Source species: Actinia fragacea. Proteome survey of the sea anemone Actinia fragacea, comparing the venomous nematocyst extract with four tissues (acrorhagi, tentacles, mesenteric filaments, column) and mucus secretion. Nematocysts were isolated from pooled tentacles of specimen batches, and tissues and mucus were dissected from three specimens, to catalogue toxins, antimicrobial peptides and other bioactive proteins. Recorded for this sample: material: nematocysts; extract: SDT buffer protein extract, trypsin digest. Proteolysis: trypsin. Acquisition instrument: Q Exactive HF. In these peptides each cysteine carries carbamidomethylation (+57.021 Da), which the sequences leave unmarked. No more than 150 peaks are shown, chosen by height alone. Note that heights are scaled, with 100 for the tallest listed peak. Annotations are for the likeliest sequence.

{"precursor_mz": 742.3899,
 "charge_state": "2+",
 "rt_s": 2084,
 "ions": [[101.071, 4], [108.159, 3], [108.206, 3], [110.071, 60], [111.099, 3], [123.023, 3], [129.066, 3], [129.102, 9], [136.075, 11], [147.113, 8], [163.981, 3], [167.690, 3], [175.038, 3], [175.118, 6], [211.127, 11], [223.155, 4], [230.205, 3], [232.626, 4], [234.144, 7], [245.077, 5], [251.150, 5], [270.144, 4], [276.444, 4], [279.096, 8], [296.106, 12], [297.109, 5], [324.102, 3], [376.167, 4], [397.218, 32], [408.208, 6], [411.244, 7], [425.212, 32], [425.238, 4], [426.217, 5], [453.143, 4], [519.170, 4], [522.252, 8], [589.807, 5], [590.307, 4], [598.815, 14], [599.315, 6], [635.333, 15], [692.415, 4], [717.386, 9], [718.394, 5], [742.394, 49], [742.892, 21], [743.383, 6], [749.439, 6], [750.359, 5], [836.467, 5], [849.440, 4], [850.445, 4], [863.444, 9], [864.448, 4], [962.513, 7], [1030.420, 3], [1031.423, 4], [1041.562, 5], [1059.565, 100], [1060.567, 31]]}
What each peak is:
* 1059.565 = y(10)
* 110.071 = imm H
* 425.212 = b(4)
* 397.218 = a(4)
* 1060.567 = y(10) isotope
* 635.333 = y(6)
* 598.815 = y(11)++
* 863.444 = y(8)
* 129.102 = y(1)-H2O
* 522.252 = y(5)
* 147.113 = y(1)
* 234.144 = y(2)
* 408.208 = y(4)
* 599.315 = y(11)++ isotope
* 589.807 = y(11)-H2O++
* 750.359 = y(7)
* 426.217 = b(4) isotope
* 1041.562 = y(10)-H2O
* 251.150 = LH internal
* 850.445 = b(8) isotope
* 590.307 = y(11)-H2O++ isotope
* 849.440 = b(8)
* 425.238 = PVLD internal
* 270.144 = b(3)-H2O
* 864.448 = y(8) isotope
* 223.155 = LH-CO internal
What it could be: {"SSLHPVLDLNSSSK": "99%"}
PTMs: none
Mass error: -1.7 ppm
Share of listed intensity explained: 62%
Protein: Uncharacterized protein LOC116293405 (LOC116293405, A0A6P8HNS4)